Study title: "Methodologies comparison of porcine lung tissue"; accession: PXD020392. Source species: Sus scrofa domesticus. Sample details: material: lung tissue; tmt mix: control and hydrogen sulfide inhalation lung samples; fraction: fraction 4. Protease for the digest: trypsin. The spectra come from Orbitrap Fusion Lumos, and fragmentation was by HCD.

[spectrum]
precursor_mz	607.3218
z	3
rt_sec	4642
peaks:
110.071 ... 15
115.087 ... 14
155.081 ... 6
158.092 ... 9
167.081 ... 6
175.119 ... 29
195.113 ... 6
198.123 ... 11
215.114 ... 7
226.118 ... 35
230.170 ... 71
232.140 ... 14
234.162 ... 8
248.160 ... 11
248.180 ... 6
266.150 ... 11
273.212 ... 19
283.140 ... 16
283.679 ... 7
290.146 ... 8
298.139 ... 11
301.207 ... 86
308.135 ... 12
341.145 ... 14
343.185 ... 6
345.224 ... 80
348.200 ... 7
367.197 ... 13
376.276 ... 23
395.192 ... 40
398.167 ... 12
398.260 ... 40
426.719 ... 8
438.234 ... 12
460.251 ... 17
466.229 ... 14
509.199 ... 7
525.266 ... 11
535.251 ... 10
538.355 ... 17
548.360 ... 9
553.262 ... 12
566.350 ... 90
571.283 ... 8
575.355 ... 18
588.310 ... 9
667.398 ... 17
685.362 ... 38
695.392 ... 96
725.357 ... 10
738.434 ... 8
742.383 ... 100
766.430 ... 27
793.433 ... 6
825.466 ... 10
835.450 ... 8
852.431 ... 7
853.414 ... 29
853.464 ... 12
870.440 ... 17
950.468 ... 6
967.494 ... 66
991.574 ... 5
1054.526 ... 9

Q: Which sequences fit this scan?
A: [TMT6plex]-APPAEASPQGPQDLGR
Certainty: 99%

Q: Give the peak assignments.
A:
155.081,int(GP)
158.092,y1-NH3
175.119,y1
195.113,int(PP)
198.123,int(PQ-CO)
215.114,y2-NH3
226.118,int(PQ)
230.170,whole tag
232.140,y2
266.150,int(PPA)
273.212,a1
283.140,int(PQG)
298.139,int(PAE)
301.207,b1
341.145,int(PQD)
343.185,y6^2+
345.224,y3
395.192,int(PPAE)
398.167,int(GPQD)
398.260,b2
426.719,y8-H2O^2+
460.251,y4
466.229,int(PPAEA)
538.355,a4
553.262,int(PPAEAS)
566.350,b4
571.283,y5-NH3
588.310,y5
667.398,a5
685.362,y6
695.392,b5
725.357,y7-NH3
738.434,a6
742.383,y7
766.430,b6
825.466,a7
835.450,b7-H2O
852.431,y8-H2O
853.414,y8-NH3
853.464,b7
870.440,y8
950.468,y9-NH3
967.494,y9
1054.526,y10